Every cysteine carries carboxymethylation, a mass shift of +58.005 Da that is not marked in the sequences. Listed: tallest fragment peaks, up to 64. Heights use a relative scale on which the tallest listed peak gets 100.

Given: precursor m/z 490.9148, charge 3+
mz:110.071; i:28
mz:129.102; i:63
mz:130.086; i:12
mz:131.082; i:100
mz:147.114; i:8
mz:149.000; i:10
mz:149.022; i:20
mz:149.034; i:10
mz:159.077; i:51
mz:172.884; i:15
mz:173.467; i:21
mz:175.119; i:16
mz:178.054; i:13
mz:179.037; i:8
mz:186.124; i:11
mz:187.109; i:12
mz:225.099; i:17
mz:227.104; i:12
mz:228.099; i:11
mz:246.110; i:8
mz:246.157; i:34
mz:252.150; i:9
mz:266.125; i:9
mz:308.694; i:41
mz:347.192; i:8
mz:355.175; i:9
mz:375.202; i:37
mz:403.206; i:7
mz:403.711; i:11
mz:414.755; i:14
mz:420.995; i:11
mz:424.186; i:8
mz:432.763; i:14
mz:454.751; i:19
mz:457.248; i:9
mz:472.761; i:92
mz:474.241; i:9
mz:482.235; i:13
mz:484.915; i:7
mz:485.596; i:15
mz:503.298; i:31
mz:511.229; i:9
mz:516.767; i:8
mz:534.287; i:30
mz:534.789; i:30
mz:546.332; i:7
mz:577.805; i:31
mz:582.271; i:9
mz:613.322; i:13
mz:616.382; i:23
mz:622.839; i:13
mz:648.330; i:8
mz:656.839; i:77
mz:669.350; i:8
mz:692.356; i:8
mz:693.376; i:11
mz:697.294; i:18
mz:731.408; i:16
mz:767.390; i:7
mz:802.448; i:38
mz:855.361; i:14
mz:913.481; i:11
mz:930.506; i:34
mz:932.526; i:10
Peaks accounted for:
  175.119 y1 +R
  246.157 y2 +A
  375.202 y3 +E
  503.298 y4 +K
  252.150 y4 2+
  616.382 y5 +I
  308.694 y5 2+
  731.408 y6 +D
  802.448 y7 +A
  930.506 y8 +Q
  534.287 y9 2+ +H
  577.805 y10 2+ +S
  613.322 y11 2+ +A
  656.839 y12 2+ +S
  692.356 y13 2+ +A
  159.077 b2 +SA
  246.110 b3 +S
  855.361 b9
  913.481 y8-NH3
  457.248 y8-NH3 2+
  648.330 y12-NH3 2+
  228.099 b3-H2O
  131.082 a2
  484.915 precursor-H2O 3+
  225.099 int. SH
  266.125 int. HQ
  110.071 imm(H)
  534.789 y9 2+ isotope
Best candidate: SASASHQADIKEAR (high)
Modifications: none | Precursor error: +0.2 ppm | Share of listed intensity explained: 58% | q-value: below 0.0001 | Species: Homo sapiens | Order taken from the database: none

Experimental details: Sample source (organism): Homo sapiens. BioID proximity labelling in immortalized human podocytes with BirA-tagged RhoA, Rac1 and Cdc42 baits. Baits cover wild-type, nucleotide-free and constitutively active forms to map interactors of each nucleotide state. Experimental condition: material: immortalized podocytes, streptavidin pulldown; treatment: BioID bait Cdc42; genotype: wild type. The protein sample was treated with trypsin for digestion. The instrument was Orbitrap Fusion.